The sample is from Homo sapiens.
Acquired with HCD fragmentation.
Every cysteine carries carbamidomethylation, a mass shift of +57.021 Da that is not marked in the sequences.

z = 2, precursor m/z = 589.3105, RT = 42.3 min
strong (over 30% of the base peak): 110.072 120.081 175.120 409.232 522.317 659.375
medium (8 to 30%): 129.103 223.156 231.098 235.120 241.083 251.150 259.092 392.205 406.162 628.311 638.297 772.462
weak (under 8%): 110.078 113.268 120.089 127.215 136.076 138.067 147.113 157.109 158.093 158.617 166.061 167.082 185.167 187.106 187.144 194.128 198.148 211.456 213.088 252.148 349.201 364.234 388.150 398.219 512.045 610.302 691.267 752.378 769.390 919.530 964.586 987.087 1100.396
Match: EEFLHLPHR, very strong, 99%
Chemical formula: C54H80N16O14; Calculated mass: 1176.6040 Da; Precursor mass error: +2.1 ppm; Bond coverage: 6 of 8; Protein: Kelch repeat and BTB domain-containing protein 4 (KBTBD4, Q9NVX7); Residues: 197-205; Taxon: Homo sapiens; Residues the ladder does not order: P7-H8
Matched peaks:
| m/z | ion |
|---|---|
| 110.072 | imm(H) |
| 120.081 | imm(F) |
| 157.109 | y1-H2O |
| 158.093 | y1-NH3 |
| 175.120 | y1 |
| 223.156 | internal-LH-CO |
| 231.098 | a2 |
| 235.120 | internal-PH |
| 241.083 | b2-H2O |
| 251.150 | internal-LH |
| 259.092 | b2 |
| 364.234 | internal-LHL |
| 388.150 | b3-H2O |
| 392.205 | y3-NH3 |
| 398.219 | internal-FLH |
| 406.162 | b3 |
| 409.232 | y3 |
| 522.317 | y4 |
| 638.297 | b5-H2O |
| 659.375 | y5 |
| 769.390 | b6 |
| 772.462 | y6 |
| 919.530 | y7 |